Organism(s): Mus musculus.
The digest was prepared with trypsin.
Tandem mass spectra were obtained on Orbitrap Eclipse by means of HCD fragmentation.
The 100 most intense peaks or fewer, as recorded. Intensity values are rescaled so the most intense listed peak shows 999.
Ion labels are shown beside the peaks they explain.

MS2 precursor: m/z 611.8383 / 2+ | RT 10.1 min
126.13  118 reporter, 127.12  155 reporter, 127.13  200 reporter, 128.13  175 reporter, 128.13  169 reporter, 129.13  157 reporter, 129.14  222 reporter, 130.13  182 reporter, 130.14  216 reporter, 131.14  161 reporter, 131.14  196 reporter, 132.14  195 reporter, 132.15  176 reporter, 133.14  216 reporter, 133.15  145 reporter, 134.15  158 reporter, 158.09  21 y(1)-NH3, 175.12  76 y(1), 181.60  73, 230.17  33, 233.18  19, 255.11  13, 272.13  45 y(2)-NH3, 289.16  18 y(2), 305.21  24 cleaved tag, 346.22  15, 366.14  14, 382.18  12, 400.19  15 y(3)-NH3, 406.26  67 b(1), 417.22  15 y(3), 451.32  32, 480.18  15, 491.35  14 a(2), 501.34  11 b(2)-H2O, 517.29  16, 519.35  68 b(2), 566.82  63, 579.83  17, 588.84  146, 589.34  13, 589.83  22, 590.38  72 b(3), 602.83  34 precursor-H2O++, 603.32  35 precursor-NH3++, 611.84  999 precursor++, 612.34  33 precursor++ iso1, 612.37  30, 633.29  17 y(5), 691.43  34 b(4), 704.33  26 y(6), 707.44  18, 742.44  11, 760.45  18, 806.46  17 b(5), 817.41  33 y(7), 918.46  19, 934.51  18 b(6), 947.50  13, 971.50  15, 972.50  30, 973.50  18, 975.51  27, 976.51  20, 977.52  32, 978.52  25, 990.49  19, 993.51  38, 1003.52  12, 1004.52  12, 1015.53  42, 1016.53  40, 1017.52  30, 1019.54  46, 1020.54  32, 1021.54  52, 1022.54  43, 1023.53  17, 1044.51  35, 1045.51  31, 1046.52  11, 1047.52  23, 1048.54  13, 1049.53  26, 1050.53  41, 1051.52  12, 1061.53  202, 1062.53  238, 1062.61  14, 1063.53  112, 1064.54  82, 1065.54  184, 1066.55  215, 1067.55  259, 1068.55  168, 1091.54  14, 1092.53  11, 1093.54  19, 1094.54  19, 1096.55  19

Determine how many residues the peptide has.
Number of residues: 8.

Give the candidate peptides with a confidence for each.
- (tmtpro)-TIATS(fo)QNR	90%